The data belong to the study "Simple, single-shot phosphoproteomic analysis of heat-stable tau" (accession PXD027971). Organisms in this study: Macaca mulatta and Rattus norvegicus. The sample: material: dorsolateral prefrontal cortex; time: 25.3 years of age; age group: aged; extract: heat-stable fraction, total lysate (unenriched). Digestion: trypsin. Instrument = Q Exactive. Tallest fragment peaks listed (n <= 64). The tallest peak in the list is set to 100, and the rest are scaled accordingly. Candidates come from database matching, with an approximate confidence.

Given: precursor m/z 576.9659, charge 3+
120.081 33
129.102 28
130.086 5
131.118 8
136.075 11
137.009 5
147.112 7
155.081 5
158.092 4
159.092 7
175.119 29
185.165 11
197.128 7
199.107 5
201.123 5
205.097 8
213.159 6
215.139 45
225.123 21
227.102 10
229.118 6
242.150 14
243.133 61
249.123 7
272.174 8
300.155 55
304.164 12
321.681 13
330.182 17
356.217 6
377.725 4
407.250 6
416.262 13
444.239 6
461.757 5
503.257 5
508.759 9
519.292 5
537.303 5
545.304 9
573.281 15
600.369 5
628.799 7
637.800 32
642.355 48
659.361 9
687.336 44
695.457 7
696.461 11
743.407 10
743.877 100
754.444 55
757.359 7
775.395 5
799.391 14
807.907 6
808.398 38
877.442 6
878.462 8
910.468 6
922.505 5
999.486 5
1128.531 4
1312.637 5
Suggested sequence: FGVLTGPEGQTPEAGLR
Confidence: 98%
Elemental formula: C76H121N21O25
Mass error: -4.8 ppm
Bond coverage: 8 of 16
Protein match: AHNAK nucleoprotein (AHNAK, A0A5F7ZZ82)
Residues: 403-419
Neutral mass: 1727.876 Da
Assigned peaks:
- imm F, 120.081
- y1-NH3+, 158.092
- y1+, 175.119
- b2+, 205.097
- b3+, 304.164
- y6++, 321.681
- y4+, 416.262
- y5+, 545.304
- y6+, 642.355
- y7+, 743.407
- y9-H2O+, 910.468
- y13+, 1312.637